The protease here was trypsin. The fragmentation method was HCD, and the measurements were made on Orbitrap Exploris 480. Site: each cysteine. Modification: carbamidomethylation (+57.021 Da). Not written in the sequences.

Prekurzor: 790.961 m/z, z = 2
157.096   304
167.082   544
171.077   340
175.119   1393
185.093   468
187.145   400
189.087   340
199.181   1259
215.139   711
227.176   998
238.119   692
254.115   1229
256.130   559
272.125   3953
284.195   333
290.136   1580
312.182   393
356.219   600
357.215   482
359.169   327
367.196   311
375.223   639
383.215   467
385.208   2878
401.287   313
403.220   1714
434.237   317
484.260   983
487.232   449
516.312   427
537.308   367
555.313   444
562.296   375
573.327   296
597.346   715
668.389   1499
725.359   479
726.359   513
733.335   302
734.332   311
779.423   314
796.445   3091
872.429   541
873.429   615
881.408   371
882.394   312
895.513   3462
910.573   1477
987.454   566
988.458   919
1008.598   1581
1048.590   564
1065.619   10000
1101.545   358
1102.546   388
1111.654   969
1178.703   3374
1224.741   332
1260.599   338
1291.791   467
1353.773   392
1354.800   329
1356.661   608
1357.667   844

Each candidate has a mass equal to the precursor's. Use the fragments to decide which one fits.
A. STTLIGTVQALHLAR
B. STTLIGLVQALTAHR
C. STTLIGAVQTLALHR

B fits best. The number of matched b and y ions is 11 for A, 16 for B and 11 for C.

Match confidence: confident
Annotated peaks: 171.077 b2-H2O, 175.119 y1, 187.145 internal-TL-CO, 189.087 b2, 199.181 internal-LI-CO, 215.139 internal-TL, 227.176 internal-LI, 272.125 b3-H2O, 284.195 internal-LIG, 290.136 b3, 312.182 y2, 357.215 internal-ALTA, 375.223 a4, 383.215 y3, 385.208 b4-H2O, 403.220 b4, 484.260 y4, 555.313 b6-H2O, 573.327 b6, 597.346 y5, 668.389 y6, 779.423 y7-NH3, 796.445 y7, 895.513 y8, 1008.598 y9, 1048.590 y10-NH3, 1065.619 y10, 1178.703 y11, 1291.791 y12